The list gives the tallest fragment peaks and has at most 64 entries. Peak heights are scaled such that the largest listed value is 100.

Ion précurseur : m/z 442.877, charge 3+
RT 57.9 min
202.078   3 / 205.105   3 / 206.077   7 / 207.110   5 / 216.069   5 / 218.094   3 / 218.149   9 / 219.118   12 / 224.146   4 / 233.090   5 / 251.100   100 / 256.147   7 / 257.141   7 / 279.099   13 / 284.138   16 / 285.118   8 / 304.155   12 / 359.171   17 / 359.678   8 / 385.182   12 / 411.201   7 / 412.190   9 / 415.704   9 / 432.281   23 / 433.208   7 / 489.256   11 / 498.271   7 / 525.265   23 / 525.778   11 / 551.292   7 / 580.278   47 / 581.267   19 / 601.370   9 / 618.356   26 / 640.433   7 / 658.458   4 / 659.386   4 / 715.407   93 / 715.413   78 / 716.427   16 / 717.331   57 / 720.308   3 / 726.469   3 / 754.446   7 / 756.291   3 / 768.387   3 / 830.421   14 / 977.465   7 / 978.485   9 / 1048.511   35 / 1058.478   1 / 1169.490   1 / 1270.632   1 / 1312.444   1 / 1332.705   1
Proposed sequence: DYAFIHFEER
Conf.: near certain, 99%
Mods: none
Molecular formula: C62H83N15O18
Backbone bonds with an ion: 6 of 9
Peak labels: a2 at 251.100, b2 at 279.099, y5++ at 359.171, y6++ at 415.704, y3 at 433.208, y4 at 580.278, y5 at 717.331, y6 at 830.421, y7 at 977.465, y8 at 1048.511

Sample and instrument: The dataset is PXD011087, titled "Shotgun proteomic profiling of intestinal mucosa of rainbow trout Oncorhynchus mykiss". The sample was obtained from Oncorhynchus mykiss. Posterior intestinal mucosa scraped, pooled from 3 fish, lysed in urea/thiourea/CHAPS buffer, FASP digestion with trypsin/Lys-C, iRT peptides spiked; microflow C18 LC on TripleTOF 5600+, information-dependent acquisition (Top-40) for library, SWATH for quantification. Conditions of this sample: material: posterior intestinal mucosa; treatment: Yersinia ruckeri biotype 2 (A7959-11) bath exposure; time: 3 days post exposure; extract: FASP tryptic digest. Proteins were cut into peptides with trypsin. Instrument of acquisition: TripleTOF 5600.